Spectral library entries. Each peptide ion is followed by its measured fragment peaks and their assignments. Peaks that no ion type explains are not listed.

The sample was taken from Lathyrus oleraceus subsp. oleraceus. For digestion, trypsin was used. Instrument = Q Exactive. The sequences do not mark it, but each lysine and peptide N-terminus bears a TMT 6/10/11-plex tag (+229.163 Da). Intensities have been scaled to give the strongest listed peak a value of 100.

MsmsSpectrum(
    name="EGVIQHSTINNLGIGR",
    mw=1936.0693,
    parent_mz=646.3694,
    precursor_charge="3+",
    ms2=[(110.072, 100, "imm H"), (175.119, 32, "y1"), (230.170, 91, "tag ion"), (331.218, 9, "a1"), (359.213, 13, "b1"), (388.239, 9, "a2"), (416.235, 29, "b2"), (487.307, 39, "a3"), (515.302, 98, "b3"), (600.393, 10, "a4"), (628.386, 80, "b4"), (728.453, 17, "a5"), (743.418, 27, "y7"), (756.446, 90, "b5"), (856.501, 14, "y8"), (893.498, 8, "b6"), (957.549, 27, "y9"), (1044.582, 26, "y10")]
)
Confidence: very likely, 90%

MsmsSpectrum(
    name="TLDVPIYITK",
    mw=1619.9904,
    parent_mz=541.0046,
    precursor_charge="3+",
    ms2=[(136.076, 35, "imm Y"), (183.149, 8, "internal PI-CO"), (211.144, 3, "internal PI"), (230.170, 21, "tag ion"), (249.159, 6, "internal IY-CO"), (277.155, 2, "internal IY"), (287.192, 2, "y3-NH3++"), (303.223, 1, "a1"), (331.217, 5, "b1"), (376.276, 23, "y1"), (444.302, 3, "b2"), (477.324, 44, "y2"), (559.329, 100, "b3"), (590.408, 16, "y3"), (630.403, 6, "a4"), (658.397, 63, "b4"), (753.471, 13, "y4"), (755.451, 10, "b5"), (840.541, 6, "a6"), (866.552, 1, "y5"), (868.533, 11, "b6")]
)
Confidence: near certain, 99%